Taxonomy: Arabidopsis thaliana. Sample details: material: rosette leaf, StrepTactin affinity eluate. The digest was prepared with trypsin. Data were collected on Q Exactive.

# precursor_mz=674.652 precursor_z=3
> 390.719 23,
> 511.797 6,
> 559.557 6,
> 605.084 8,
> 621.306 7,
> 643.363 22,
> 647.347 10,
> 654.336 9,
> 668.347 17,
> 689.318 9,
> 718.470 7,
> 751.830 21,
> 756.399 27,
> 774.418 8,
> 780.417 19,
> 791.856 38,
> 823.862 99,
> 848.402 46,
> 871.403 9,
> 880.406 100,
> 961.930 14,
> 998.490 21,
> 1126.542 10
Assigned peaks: 654.336 y6; 621.306 y12++; 751.830 y14++; 823.862 y16++; 880.406 y17++; 961.930 y18++; 848.402 y17-CH4SO++; 871.403 y17-H2O++
Peptide call: VYIGSC(cam)TGGKTEDFM(ox)AAAK, very likely, 90%
Chemical formula: C86H136N22O30S2 | Calculated monoisotopic mass: 2020.9234 Da | Intensity explained: 57% | Measured neutral mass: 2020.934 Da | Order taken from the database: G4-S5, C6-T7, G8-D13, F14-K19